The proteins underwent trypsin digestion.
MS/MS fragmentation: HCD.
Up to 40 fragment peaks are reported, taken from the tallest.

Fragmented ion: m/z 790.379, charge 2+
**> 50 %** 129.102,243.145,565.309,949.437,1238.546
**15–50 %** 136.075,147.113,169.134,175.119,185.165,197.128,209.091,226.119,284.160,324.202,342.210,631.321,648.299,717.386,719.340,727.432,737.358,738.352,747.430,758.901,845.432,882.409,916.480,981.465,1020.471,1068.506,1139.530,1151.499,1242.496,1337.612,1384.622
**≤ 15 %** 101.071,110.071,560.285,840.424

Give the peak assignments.
175.119 (y1 +R) | 565.309 (y5) | 737.358 (y7 +GN[+0.9840]) | 949.437 (y9 +PD) | 1020.471 (y10 +A) | 1238.546 (y12 +SM) | 1337.612 (y13 +V) | 243.145 (b2 +NK) | 342.210 (b3 +V) | 560.285 (b5 +SM) | 631.321 (b6 +A) | 226.119 (b2-NH3) | 324.202 (b3-H2O) | 882.409 (b9-H2O) | 136.075 (imm. Y)

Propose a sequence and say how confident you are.
NKVSMAPDGN[+0.9840]GGLYR - 99%

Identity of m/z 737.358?
m/z 737.358: y7, the last 7 residues (GNGGLYR), charge 1+.

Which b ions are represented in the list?
b2, b3, b5 and b6.

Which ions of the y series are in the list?
y1, y5, y7, y9, y10, y12 and y13.